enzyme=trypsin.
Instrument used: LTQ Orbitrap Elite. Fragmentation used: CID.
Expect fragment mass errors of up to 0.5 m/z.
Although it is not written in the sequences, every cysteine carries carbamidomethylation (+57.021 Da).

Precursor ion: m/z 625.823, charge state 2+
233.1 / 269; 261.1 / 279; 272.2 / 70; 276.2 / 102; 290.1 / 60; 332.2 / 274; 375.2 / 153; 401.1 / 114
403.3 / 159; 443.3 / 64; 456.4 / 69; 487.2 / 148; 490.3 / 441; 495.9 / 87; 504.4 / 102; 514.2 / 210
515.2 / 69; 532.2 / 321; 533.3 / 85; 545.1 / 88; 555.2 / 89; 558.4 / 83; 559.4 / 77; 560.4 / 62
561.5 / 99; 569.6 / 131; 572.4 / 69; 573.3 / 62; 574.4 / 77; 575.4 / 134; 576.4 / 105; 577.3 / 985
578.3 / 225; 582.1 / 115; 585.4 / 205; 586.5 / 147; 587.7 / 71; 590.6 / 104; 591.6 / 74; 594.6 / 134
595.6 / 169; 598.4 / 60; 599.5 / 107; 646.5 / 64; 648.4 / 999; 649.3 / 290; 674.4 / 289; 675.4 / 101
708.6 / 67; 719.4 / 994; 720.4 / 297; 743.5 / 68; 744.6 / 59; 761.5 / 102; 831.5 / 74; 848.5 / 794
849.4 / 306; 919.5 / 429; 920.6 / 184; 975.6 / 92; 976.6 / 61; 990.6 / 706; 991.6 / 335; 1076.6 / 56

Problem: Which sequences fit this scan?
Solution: LFAAEAASDVTR
Posterior probability: 0.99

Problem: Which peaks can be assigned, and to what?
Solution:
233.1 a_2
261.1 b_2
276.2 y_2
332.2 b_3
375.2 y_3
403.3 b_4
490.3 y_4
495.9 y_10 2+
504.4 a_5
514.2 b_5-H2O
532.2 b_5
533.3 b_5 iso1
569.6 y_11 2+
575.4 a_6
577.3 y_5
578.3 y_5 iso1
648.4 y_6
649.3 y_6 iso1
674.4 b_7
675.4 b_7 iso1
719.4 y_7
720.4 y_7 iso1
743.5 b_8-H2O
761.5 b_8
831.5 y_8-NH3
848.5 y_8
849.4 y_8 iso1
919.5 y_9
920.6 y_9 iso1
975.6 b_10
976.6 b_10 iso1
990.6 y_10
991.6 y_10 iso1
1076.6 b_11

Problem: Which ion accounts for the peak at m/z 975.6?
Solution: m/z 975.6, ion b_10, the first 10 residues (LFAAEAASDV), charge 1+.

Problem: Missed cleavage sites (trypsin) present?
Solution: No missed cleavages.